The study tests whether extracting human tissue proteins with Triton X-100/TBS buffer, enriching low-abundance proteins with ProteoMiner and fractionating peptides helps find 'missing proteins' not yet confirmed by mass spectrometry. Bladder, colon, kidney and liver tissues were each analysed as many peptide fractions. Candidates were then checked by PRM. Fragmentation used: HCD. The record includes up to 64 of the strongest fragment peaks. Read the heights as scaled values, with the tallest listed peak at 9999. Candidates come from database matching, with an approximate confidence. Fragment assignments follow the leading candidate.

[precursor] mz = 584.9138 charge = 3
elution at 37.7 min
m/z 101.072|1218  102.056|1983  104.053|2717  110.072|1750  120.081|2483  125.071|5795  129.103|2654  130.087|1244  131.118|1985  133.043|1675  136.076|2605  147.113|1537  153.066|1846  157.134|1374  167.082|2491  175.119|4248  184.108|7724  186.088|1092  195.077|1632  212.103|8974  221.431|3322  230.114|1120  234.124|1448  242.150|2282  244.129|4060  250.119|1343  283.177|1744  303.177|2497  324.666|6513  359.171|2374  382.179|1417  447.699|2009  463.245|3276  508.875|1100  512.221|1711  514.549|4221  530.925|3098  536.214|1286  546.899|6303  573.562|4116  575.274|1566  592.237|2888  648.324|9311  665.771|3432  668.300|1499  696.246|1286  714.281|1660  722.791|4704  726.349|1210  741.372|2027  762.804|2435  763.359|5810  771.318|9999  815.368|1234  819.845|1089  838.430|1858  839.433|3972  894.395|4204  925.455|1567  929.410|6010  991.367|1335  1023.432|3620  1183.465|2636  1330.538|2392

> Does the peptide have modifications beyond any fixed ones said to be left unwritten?
Yes, list carbamidomethylation on C6 and carbamidomethylation on C12.

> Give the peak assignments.
y1+ +R at 175.119 | y3+ +C(+57.02)K at 463.245 | y5+ +GQ at 648.324 | y5++ at 324.666 | y6+ +D at 763.359 | y6++ at 382.179 | y7+ +M at 894.395 | y7++ at 447.699 | y8+ +E at 1023.432 | y8++ at 512.221 | y9+ +C(+57.02) at 1183.465 | y9++ at 592.237 | y10+ +F at 1330.538 | y10++ at 665.771 | y11++ +N at 722.791 | y12++ +P at 771.318 | y12+++ at 514.549 | y13++ +P at 819.845 | y13+++ at 546.899 | b2+ +NP at 212.103 | y11-NH3++ at 714.281 | y12-NH3++ at 762.804 | b2-NH3+ at 195.077 | a2+ at 184.108 | int(GQ) at 186.088 | int(PNF) at 359.171 | imm(Q) at 101.072 | imm(E) at 102.056 | imm(M) at 104.053 | imm(F) at 120.081 | imm(C(cam)) at 133.043

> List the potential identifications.
NPPNFC(+57.02)EMDGQC(+57.02)KR - 99%